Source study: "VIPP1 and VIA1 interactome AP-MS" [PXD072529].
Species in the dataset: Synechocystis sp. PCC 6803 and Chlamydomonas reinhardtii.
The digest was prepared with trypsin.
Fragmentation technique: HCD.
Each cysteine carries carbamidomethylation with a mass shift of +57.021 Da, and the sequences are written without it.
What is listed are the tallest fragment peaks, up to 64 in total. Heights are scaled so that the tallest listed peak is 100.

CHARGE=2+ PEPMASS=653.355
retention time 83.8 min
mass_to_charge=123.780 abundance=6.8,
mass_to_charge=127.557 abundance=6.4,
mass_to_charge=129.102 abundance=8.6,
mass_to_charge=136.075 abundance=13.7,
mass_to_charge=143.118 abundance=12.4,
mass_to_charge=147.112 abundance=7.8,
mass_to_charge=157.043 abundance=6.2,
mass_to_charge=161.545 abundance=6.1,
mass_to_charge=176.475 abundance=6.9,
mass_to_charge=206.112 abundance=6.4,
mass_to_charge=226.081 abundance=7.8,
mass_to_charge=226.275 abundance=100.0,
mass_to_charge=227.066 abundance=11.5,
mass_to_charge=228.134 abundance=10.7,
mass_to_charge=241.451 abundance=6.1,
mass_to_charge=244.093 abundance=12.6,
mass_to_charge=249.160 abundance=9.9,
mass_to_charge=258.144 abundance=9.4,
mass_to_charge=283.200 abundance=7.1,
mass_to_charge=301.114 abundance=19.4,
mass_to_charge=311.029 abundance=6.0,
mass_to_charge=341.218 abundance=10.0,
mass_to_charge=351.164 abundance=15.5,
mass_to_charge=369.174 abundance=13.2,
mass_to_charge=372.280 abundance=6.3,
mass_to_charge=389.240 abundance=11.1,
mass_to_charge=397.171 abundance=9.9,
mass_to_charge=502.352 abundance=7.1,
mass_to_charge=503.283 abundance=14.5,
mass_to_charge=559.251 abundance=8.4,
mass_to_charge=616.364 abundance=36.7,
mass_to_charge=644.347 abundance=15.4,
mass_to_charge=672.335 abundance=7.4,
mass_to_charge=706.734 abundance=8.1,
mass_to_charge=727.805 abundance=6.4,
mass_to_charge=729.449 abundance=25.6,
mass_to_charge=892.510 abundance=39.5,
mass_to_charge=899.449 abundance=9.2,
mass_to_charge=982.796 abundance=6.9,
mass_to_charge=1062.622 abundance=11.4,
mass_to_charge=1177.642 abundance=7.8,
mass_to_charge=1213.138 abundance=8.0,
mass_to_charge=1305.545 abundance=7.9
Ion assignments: 147.112 [y1 +K], 389.240 [y3 +LE], 503.283 [y4 +N], 616.364 [y5 +I], 729.449 [y6 +I], 892.510 [y7 +Y], 1062.622 [y9 +GI], 1177.642 [y10 +D], 244.093 [b2 +QD], 301.114 [b3 +G], 129.102 [y1-H2O], 258.144 [y2-H2O], 226.081 [b2-H2O], 227.066 [b2-NH3], 397.171 [b4-NH3], 559.251 [b5-H2O], 672.335 [b6-H2O], 899.449 [b8-H2O], 644.347 [p-H2O++], 228.134 [int. IN], 341.218 [int. IIN], 136.075 [immonium Y]
Possible identities:
#1 QDGIYIINLEK 99%
Chemical formula: C59H96N14O19
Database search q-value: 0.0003
Protein match: Small ribosomal subunit protein uS2 (CHLREDRAFT_126059, A8IB25)
Taxon: Chlamydomonas reinhardtii
Precursor neutral mass: 1304.695 Da
Order not fixed by the main ion series: L9-E10